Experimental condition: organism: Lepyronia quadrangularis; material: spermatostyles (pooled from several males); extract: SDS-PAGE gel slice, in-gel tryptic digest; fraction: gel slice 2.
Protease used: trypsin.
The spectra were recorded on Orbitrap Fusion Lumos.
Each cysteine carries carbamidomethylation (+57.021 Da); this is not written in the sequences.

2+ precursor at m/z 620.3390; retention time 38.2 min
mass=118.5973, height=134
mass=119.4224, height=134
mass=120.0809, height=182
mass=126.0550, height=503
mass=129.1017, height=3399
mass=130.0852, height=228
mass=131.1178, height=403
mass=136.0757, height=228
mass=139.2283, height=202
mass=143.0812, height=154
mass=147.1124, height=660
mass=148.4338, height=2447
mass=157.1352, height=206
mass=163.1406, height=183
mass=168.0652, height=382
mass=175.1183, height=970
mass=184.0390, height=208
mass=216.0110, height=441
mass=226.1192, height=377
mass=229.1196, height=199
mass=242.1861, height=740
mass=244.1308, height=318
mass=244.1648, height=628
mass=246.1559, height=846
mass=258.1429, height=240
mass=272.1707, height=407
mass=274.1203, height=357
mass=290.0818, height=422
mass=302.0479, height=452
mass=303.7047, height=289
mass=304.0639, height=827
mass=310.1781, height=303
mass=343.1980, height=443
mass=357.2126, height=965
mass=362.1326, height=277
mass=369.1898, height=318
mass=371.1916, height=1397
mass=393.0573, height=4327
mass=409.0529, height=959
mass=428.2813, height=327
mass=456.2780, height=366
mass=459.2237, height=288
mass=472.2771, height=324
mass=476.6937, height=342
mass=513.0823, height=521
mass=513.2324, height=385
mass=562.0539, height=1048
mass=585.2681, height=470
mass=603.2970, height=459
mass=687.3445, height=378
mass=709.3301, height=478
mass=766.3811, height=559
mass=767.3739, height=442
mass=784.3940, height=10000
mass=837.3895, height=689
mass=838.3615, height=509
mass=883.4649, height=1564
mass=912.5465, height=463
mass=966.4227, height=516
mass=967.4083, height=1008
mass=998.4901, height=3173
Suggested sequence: IKDVPTAENPR
Reliability: high, 99%
Chemical formula: C53H90N16O18; Error: +1.2 ppm; Explained intensity: 41%; Bonds covered: 6 of 10; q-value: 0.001; Protein: Glutamate/phenylalanine/leucine/valine/L-tryptophan dehydrogenase dimerisation domain-containing protein (g.30806, A0A1B6EHR8); Location: 42-52; Measured neutral mass: 1238.663 Da; Residues the ladder does not order: I1-K2, T6-N9
Fragment matches: y1+ = 175.1183; b2+ = 242.1861; y2+ = 272.1707; KDV internal = 343.1980; b3+ = 357.2126; y3-NH3+ = 369.1898; b4+ = 456.2780; PTAEN internal = 513.2324; y6+ = 687.3445; y7-H2O+ = 766.3811; y7-NH3+ = 767.3739; y7+ = 784.3940; y8+ = 883.4649; y9+ = 998.4901